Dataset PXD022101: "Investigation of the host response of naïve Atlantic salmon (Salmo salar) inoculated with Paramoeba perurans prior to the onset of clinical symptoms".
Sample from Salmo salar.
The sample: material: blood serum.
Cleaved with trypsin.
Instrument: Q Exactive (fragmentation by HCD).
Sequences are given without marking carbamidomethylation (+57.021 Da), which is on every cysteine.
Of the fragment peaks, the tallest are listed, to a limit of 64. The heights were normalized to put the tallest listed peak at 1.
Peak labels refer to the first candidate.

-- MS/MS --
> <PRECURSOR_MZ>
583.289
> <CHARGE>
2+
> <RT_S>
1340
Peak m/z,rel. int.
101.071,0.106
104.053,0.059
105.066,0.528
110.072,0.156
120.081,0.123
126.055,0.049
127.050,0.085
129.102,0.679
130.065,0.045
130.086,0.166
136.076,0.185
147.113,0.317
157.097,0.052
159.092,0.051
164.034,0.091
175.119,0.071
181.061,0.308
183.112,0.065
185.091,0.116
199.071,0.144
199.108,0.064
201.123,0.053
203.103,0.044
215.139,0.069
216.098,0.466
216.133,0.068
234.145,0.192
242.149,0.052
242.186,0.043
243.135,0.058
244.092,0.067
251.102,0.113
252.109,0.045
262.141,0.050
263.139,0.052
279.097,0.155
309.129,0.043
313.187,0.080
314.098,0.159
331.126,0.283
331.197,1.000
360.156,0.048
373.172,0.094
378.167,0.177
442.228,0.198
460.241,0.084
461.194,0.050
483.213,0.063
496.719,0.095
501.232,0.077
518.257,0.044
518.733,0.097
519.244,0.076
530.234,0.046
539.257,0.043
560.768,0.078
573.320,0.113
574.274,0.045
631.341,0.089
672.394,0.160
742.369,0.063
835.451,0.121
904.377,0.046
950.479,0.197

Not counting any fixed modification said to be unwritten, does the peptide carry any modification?
No, none to report.

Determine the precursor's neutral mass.
Take the m/z, subtract 1.00728, multiply what remains by 2, and you get 1164.563 Da.

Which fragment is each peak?
y1 +K at 147.113, y2 +S at 234.145, y3 +P at 331.197, y4 +E at 460.241, y5 +L at 573.320, y6 +V at 672.394, y7 +Y at 835.451, y8 +D at 950.479, b2 +SQ at 216.098, b3 +D at 331.126, y1-H2O at 129.102, y1-NH3 at 130.086, y2-H2O at 216.133, y3-H2O at 313.187, y4-H2O at 442.228, b2-NH3 at 199.071, b3-NH3 at 314.098, parent-H2O++ at 574.274, int PS-CO at 157.097, int PS at 185.091, int LE-CO at 215.139, int LE at 243.135, int QD at 244.092, int DY-CO at 251.102, int YV at 263.139, int DY at 279.097, int DYV at 378.167, Imm-Q at 101.071, Imm-Y at 136.076

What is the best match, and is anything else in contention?
  SQDYVLEPSK: 0.99